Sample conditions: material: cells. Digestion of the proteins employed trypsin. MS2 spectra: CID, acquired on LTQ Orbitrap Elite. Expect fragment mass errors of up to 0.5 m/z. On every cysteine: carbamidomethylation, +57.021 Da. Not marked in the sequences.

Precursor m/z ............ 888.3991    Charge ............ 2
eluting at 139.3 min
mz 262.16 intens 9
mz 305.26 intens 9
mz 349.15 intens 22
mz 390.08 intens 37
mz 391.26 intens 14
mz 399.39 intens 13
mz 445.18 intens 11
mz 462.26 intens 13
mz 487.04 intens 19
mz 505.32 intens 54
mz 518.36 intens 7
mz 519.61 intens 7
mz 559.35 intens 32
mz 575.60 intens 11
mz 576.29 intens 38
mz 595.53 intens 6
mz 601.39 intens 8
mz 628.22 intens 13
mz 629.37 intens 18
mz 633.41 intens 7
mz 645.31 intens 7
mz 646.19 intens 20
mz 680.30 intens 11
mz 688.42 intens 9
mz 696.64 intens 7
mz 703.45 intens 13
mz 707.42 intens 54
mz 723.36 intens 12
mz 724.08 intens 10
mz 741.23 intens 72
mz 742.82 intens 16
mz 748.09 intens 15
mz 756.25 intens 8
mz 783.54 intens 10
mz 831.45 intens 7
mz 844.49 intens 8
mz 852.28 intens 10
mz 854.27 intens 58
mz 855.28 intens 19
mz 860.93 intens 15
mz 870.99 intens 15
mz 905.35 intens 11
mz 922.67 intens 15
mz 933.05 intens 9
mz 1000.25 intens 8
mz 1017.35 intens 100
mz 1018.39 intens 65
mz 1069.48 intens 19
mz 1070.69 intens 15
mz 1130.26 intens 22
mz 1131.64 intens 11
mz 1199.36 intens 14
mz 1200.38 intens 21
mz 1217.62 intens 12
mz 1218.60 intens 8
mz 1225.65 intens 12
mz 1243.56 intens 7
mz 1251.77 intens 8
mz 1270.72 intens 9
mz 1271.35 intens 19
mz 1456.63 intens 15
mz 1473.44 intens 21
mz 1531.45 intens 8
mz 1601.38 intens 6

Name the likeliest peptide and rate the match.
[Gln->pyro-Glu]-QVSFNSIYM[Oxidation]MADSGAR - 95%

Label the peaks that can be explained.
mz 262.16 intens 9 [unassigned]
mz 305.26 intens 9 [unassigned]
mz 349.15 intens 22 [unassigned]
mz 390.08 intens 37 [y4]
mz 391.26 intens 14 [y4 13C]
mz 399.39 intens 13 [unassigned]
mz 445.18 intens 11 [b4]
mz 462.26 intens 13 [unassigned]
mz 487.04 intens 19 [unassigned]
mz 505.32 intens 54 [y5]
mz 518.36 intens 7 [unassigned]
mz 519.61 intens 7 [unassigned]
mz 559.35 intens 32 [b5]
mz 575.60 intens 11 [unassigned]
mz 576.29 intens 38 [y6]
mz 595.53 intens 6 [unassigned]
mz 601.39 intens 8 [unassigned]
mz 628.22 intens 13 [b6-H2O]
mz 629.37 intens 18 [b6-NH3]
mz 633.41 intens 7 [unassigned]
mz 645.31 intens 7 [unassigned]
mz 646.19 intens 20 [b6]
mz 680.30 intens 11 [unassigned]
mz 688.42 intens 9 [unassigned]
mz 696.64 intens 7 [unassigned]
mz 703.45 intens 13 [unassigned]
mz 707.42 intens 54 [y7]
mz 723.36 intens 12 [unassigned]
mz 724.08 intens 10 [unassigned]
mz 741.23 intens 72 [b7-H2O]
mz 742.82 intens 16 [unassigned]
mz 748.09 intens 15 [unassigned]
mz 756.25 intens 8 [unassigned]
mz 783.54 intens 10 [y14++]
mz 831.45 intens 7 [unassigned]
mz 844.49 intens 8 [unassigned]
mz 852.28 intens 10 [unassigned]
mz 854.27 intens 58 [y8]
mz 855.28 intens 19 [y8 13C]
mz 860.93 intens 15 [unassigned]
mz 870.99 intens 15 [unassigned]
mz 905.35 intens 11 [b8-NH3]
mz 922.67 intens 15 [unassigned]
mz 933.05 intens 9 [unassigned]
mz 1000.25 intens 8 [y9-NH3]
mz 1017.35 intens 100 [y9]
mz 1018.39 intens 65 [y9 13C]
mz 1069.48 intens 19 [b9]
mz 1070.69 intens 15 [unassigned]
mz 1130.26 intens 22 [y10]
mz 1131.64 intens 11 [unassigned]
mz 1199.36 intens 14 [y11-H2O]
mz 1200.38 intens 21 [b10]
mz 1217.62 intens 12 [y11]
mz 1218.60 intens 8 [y11 13C]
mz 1225.65 intens 12 [unassigned]
mz 1243.56 intens 7 [a11]
mz 1251.77 intens 8 [unassigned]
mz 1270.72 intens 9 [unassigned]
mz 1271.35 intens 19 [b11]
mz 1456.63 intens 15 [b13-NH3]
mz 1473.44 intens 21 [b13]
mz 1531.45 intens 8 [unassigned]
mz 1601.38 intens 6 [b15]